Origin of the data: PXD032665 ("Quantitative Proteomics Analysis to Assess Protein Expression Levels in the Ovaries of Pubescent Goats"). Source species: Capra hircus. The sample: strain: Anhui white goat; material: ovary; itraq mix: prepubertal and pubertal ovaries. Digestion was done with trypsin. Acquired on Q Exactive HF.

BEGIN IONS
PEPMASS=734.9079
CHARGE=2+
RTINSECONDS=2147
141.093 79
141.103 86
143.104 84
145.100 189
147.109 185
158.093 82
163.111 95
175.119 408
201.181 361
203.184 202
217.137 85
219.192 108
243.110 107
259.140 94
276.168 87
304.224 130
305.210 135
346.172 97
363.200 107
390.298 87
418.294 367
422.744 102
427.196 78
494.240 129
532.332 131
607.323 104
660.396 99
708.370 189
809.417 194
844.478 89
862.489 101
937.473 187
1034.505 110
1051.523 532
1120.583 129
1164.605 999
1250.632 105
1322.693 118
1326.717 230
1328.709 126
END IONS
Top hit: [iTRAQ8plex]-LNQTTLMSTR (very high, 99%)
Elemental formula: C54[13C]7H109N18[15N]O20S | Monoisotopic mass: 1467.8022 Da | Precursor error: -0.7 ppm | Intensity explained: 50% | Backbone bonds with an ion: 9 of 9 | Observed mass: 1467.801 Da | Order not fixed by the main ion series: none
Fragment assignments:
y1: 175.12
y2: 276.17
y3: 363.20
y4: 494.24
y5: 607.32
y6: 708.37
y7: 809.42
y8: 937.47
y9: 1051.52
b1: 418.29
b2: 532.33
b3: 660.40
b5: 862.49
y1-NH3: 158.09
y2-NH3: 259.14
y3-NH3: 346.17
y9-NH3: 1034.51
b5-H2O: 844.48
a1: 390.30
int NQ: 243.11
tag ion: 305.21